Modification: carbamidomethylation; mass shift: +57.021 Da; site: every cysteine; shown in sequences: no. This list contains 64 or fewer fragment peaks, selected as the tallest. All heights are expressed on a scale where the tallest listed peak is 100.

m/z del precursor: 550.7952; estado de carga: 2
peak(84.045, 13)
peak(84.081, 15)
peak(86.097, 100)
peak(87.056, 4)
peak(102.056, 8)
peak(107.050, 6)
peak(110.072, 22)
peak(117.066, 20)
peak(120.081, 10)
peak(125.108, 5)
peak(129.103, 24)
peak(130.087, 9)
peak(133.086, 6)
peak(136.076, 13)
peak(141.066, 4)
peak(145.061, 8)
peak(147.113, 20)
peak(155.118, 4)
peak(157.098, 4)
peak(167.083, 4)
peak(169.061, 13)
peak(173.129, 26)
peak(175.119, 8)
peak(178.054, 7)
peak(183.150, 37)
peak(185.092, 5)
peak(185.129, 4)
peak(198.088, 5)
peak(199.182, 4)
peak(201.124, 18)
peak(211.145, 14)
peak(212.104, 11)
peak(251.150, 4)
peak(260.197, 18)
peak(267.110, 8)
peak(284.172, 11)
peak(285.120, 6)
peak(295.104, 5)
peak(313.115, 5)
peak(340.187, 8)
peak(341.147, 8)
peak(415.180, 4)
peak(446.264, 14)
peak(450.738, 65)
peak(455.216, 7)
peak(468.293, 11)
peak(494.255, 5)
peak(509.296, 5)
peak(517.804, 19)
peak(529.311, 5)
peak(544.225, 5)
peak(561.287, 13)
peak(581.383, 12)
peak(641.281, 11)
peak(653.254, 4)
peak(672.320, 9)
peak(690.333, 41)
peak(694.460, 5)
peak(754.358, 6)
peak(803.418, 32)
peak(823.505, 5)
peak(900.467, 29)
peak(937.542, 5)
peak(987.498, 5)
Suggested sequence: LSPLEDGELK (prob. 99%)
PTMs: none; Elemental formula: C48H81N11O18; Monoisotopic mass: 1099.5761 Da; Bonds covered: 8 of 9; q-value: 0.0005; Protein match: Ste24 endopeptidase (FUG_LOCUS18520, A0A4E9E589); Location: 657-666; Taxon: Gibberella zeae; Neutral mass: 1099.576 Da; Stretches of unproven order: G7-E8
Assignments:
ion	m/z
y1	147.11
y2	260.20
y4	446.26
y5	561.29
y6	690.33
y7	803.42
y8	900.47
y8(2+)	450.74
y9	987.50
y9(2+)	494.26
b2	201.12
y1-H2O	129.10
y1-NH3	130.09
y6-H2O	672.32
a2	173.13
internal SP-CO	157.10
internal SP-H2O	167.08
internal PL-CO	183.15
internal SP	185.09
internal PL	211.15
internal PLE	340.19
internal LEDG	415.18
internal PLED	455.22
internal PLEDGE	641.28
E-H2O immonium	84.05
K-NH3 immonium	84.08
L/I immonium	86.10
E immonium	102.06

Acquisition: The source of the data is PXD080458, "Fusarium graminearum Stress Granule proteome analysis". The sample under study is from Fusarium graminearum. Enzyme used for proteolysis: trypsin. The mass spectrometer used for acquisition was Q Exactive.